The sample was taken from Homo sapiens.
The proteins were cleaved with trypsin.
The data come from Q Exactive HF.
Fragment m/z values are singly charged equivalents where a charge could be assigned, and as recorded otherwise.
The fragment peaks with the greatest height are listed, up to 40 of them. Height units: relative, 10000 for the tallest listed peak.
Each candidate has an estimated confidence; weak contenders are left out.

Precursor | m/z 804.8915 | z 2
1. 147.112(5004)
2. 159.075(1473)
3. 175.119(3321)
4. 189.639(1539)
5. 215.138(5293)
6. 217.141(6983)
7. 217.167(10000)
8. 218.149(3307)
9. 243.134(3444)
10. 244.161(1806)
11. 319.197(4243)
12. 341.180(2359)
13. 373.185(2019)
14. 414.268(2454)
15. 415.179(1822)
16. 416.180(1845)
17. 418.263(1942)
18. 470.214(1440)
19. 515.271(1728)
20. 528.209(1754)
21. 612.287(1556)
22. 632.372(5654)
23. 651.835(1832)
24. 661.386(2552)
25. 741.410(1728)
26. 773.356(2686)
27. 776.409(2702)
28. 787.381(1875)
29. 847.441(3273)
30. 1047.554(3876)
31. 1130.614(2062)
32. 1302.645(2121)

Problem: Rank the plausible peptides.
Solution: LEGDM[Oxidation]SLADKDVTAK
Estimated confidence: very strong, 99%
Other contenders: -

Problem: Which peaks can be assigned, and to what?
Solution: {"y1": 147.112, "a2": 215.138, "y2": 218.149, "b2": 243.134, "y3": 319.197, "b4": 415.179, "y4": 418.263, "y6": 661.386, "y7": 776.409, "y8": 847.441, "y10": 1047.554, "y13-CH4SO": 1302.645}

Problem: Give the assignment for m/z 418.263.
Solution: The peak at m/z 418.263 is assigned to y4, which represents the last 4 residues (VTAK), charge 1+.

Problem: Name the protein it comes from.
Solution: Protein AHNAK2 (AHNAK2, Q8IVF2), residues 2300 to 2314.